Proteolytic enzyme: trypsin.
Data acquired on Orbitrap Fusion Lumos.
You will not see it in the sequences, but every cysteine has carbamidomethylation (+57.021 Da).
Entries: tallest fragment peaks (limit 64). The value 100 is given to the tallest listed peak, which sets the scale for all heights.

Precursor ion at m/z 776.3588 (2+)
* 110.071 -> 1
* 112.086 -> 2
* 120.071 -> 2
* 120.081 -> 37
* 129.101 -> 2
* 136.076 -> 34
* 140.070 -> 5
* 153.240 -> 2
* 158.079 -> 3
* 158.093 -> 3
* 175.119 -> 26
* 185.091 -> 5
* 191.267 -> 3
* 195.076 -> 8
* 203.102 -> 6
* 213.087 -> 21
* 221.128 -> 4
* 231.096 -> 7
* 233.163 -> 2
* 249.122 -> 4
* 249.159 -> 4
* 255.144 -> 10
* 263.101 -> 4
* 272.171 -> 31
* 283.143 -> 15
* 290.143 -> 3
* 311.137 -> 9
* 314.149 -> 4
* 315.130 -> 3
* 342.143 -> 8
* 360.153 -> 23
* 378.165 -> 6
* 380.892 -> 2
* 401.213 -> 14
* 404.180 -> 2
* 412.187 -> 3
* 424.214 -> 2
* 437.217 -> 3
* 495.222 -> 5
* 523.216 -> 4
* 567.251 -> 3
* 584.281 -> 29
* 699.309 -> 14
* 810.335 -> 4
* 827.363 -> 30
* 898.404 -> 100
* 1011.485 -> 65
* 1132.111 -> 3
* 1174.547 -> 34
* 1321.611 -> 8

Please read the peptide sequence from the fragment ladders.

The precursor at m/z 776.3588, charge 2+, has a neutral mass of 1550.703 Da.

The y ladder begins at 19.018 (water plus a proton) and is read from the C-terminus:
y1 175.119: +156.101 = R
y2 290.143: +115.024 = D
y3 437.217: +147.074 = F
y4 584.281: +147.064 = F
y5 699.309: +115.028 = D
y6 827.363: +128.054 = Q
y7 898.404: +71.041 = A
y8 1011.485: +113.081 = L/I
y9 1174.547: +163.062 = Y
y10 1321.611: +147.064 = F
Mass difference, last y ion to MH+: 230.10 = a gap that fits E + T, or M + V (order open)

From the N-terminus, the b series, with one proton (1.007) as its origin:
b2 231.096: +230.089 = a gap that fits E + T (order open)
b3 378.165: +147.069 = F

These steps get as far as {230.089}FYLAQDFFDR, leaving the gaps open. L stands for leucine or isoleucine, which have the same mass.

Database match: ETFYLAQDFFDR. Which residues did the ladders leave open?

230.089: ET, 230.090 by calculation
The whole peptide comes to 1550.704 Da, against 1550.703 measured.

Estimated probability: 99%
Assignments: 175.119 [y1 +R], 290.143 [y2 +D], 437.217 [y3 +F], 584.281 [y4 +F], 699.309 [y5 +D], 827.363 [y6 +Q], 898.404 [y7 +A], 1011.485 [y8 +L], 1174.547 [y9 +Y], 1321.611 [y10 +F], 231.096 [b2 +ET], 378.165 [b3 +F], 158.093 [y1-NH3], 567.251 [y4-NH3], 810.335 [y6-NH3], 213.087 [b2-H2O], 360.153 [b3-H2O], 523.216 [b4-H2O], 203.102 [a2], 221.128 [TF-CO internal], 249.122 [TF internal], 263.101 [DF internal], 283.143 [FY-CO internal], 311.137 [FY internal], 315.130 [AQD internal], 412.187 [TFY internal], 112.086 [R-NH3 immonium], 120.081 [F immonium], 136.076 [Y immonium]